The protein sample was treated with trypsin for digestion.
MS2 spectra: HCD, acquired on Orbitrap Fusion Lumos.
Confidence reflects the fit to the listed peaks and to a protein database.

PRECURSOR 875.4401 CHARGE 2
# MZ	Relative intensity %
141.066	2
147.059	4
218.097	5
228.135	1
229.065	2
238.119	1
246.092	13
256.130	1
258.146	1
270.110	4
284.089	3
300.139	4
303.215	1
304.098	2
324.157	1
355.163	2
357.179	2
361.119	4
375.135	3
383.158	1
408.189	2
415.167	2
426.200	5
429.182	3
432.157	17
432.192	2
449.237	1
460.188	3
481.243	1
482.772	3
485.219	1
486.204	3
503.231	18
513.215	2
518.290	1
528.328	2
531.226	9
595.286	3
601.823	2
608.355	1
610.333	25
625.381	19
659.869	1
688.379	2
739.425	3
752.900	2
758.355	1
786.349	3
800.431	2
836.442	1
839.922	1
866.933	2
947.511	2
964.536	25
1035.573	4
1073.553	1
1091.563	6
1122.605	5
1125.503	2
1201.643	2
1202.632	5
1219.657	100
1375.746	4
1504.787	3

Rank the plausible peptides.
AC[+71.0371]EGVPSAPQNPPQRK
Estimated confidence: 90%

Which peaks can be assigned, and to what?
y11 = 1219.657; y8 = 964.536; y11++ = 610.333; y5 = 625.381; a5 = 503.231; b4 = 432.157; b2 = 246.092; b5 = 531.226; a2 = 218.097; y11-NH3 = 1202.632; y10 = 1122.605; y13 = 1375.746; internal-C[+71.0371]EG = 361.119; y9 = 1035.573; internal-C[+71.0371]EGV = 460.188; b8 = 786.349; b3 = 375.135; y6 = 739.425; y14 = 1504.787; internal-PSAPQN = 595.286; y8++ = 482.772; y14++ = 752.900; b5-H2O = 513.215; y13++ = 688.379; y4 = 528.328; internal-C[+71.0371]E = 304.098; y8-NH3 = 947.511; y11-NH3++ = 601.823; b11 = 1125.503; parent-NH3++ = 866.933; y11-H2O = 1201.643; y12++ = 659.869; y15++ = 839.922; y9++ = 518.290; y2 = 303.215; y5-NH3 = 608.355; a8 = 758.355; internal-PSAPQ = 481.243; internal-PSA = 256.130; internal-PSA-H2O = 238.119

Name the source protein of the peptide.
Histone-lysine N-methyltransferase SETD5 (SETD5, Q9C0A6), residues 1049 to 1064.

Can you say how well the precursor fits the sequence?
The computed m/z is 875.4387; the error is therefore +1.6 ppm.